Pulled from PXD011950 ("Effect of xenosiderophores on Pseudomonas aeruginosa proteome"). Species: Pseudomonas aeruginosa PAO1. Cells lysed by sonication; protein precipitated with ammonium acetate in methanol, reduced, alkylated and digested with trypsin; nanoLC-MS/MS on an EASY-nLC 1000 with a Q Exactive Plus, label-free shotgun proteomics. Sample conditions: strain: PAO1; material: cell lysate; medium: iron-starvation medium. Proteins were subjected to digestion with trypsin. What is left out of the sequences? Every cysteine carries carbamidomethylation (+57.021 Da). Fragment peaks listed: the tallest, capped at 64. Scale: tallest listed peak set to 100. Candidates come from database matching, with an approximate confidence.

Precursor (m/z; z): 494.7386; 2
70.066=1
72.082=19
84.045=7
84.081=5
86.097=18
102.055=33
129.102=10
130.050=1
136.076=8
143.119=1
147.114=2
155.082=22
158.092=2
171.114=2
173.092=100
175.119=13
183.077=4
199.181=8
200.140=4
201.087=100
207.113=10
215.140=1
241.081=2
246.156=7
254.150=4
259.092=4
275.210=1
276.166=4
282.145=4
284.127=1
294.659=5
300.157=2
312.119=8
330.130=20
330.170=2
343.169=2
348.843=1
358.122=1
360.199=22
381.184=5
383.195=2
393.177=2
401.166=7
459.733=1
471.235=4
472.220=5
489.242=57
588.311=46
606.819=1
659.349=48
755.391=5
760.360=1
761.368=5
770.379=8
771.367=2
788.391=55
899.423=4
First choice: AEEAVENAR (firm)
Molecular formula: C39H65N13O17; Calculated mass: 987.4621 Da; Share of listed intensity explained: 82%; Protein: Cysteine desulfurase IscS (iscS, Q9HXI8); Residues: 47-55; Taxon: Pseudomonas aeruginosa
Peak labels:
- y1+, 175.119
- y2+, 246.156
- y3+, 360.199
- y4+, 489.242
- y5+, 588.311
- y5++, 294.659
- y6+, 659.349
- y7+, 788.391
- b2+, 201.087
- b3+, 330.130
- b4+, 401.166
- y1-NH3+, 158.092
- y3-NH3+, 343.169
- y4-H2O+, 471.235
- y4-NH3+, 472.220
- y7-H2O+, 770.379
- y7-NH3+, 771.367
- y8-H2O+, 899.423
- b2-H2O+, 183.077
- b3-H2O+, 312.119
- a2+, 173.092
- internal AV-CO, 143.119
- internal AV, 171.114
- internal EE-H2O, 241.081
- internal EE, 259.092
- internal EAV-H2O, 282.145
- internal EAV, 300.157
- imm(V), 72.082
- imm(E-H2O), 84.045
- imm(E), 102.055